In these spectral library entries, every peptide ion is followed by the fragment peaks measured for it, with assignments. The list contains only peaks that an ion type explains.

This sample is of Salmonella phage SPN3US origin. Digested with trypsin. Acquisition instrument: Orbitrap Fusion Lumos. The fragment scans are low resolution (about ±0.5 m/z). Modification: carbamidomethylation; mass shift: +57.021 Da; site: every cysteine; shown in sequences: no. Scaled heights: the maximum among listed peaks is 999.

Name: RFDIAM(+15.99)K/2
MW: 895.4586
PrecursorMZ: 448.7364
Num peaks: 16
129.25 555 a(1) or y(1)-H2O
147.11 341 y(1)
294.28 131 y(2)
347.27 44 y(3)-H2O
365.30 50 y(3)
402.26 44 b(3)-NH3
419.27 606 b(3)
420.29 30 b(3) 13C
478.31 65 y(4)
532.32 461 b(4)
533.36 30 b(4) 13C
575.39 183 a(5) or y(5)-H2O
586.32 53 b(5)-NH3
603.37 999 b(5)
604.35 67 b(5) 13C
750.37 142 b(6)
P(correct): 0.99

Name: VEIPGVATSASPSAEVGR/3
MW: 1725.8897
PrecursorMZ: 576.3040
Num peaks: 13
175.16 234 y(1)
201.22 733 a(2)
215.18 188 y(2)-NH3
229.21 791 b(2)
331.26 183 y(3)
358.29 567 y(7)(2+)
496.37 192 b(5)
531.37 248 y(5) or y(11)(2+)
618.31 398 y(6)
715.40 999 y(7)
802.39 375 y(8)
873.44 202 y(9)
960.44 197 y(10)
P(correct): 0.99

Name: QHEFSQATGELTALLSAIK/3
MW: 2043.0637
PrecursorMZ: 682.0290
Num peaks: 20
120.12 262 imm(F)
147.16 233 y(1)
243.16 106 y(2)-NH3
249.15 146 b(2)-NH3
260.29 128 y(2)
315.23 132 b(5)(2+)
331.28 185 y(3)
418.29 376 y(4)
531.39 326 y(5)
542.29 113 b(4)
549.34 210 b(10)-H2O(2+) or y(11)-H2O(2+)
644.46 382 y(6)
656.44 191 b(12)-H2O(2+)
715.52 609 y(7)
739.36 191 b(6)-H2O
757.34 210 b(6)
816.52 999 y(8)
828.36 301 b(7)
929.57 420 y(9)
1115.58 442 b(10) or y(11)
P(correct): 0.99

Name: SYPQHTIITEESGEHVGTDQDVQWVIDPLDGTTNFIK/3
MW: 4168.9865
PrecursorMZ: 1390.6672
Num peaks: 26
223.11 188 a(2)
251.06 103 b(2)
260.24 92 y(2)
407.29 171 y(3)
521.27 124 y(4)
595.24 82 b(5)-H2O
613.33 135 b(5)
622.31 90 y(5)
696.31 133 b(6)-H2O
714.28 140 b(6)
723.29 91 y(6)
780.35 719 y(7)
781.36 179 y(7) 13C
809.33 132 b(7)-H2O
827.32 191 b(7)
828.48 111 b(7) 13C
855.65 238 b(15)(2+)
940.36 189 b(8)
941.35 81 b(8) 13C
1041.46 228 b(9) or b(19)(2+)
1088.51 105 y(10)-NH3
1105.56 999 y(10)
1106.61 459 y(10) 13C
1220.60 225 y(11)
1221.46 104 y(11) 13C
1333.61 123 y(12)
P(correct): 0.99

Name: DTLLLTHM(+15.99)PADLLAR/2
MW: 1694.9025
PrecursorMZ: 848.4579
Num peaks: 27
110.09 91 imm(H)
157.21 76 y(1)-H2O
175.21 229 y(1)
199.25 109 b(2)-H2O
217.13 162 b(2)
246.19 76 y(2)
302.23 85 a(3)
312.18 772 b(3)-H2O
330.18 707 b(3)
415.35 78 a(4)
443.27 589 b(4)
472.35 439 y(4)
556.40 141 b(5)
570.78 177 y(10)(2+)
627.39 94 y(11)(2+)
639.40 142 b(6)-H2O
657.46 115 b(6)
755.46 999 y(7)
756.49 99 y(7) 13C
766.43 86 a(7)
776.45 129 b(7)-H2O
794.51 147 b(7)
902.52 269 y(8)
941.52 103 b(8)
1039.55 236 y(9)
1140.63 223 y(10)
1253.60 95 y(11)
P(correct): 0.99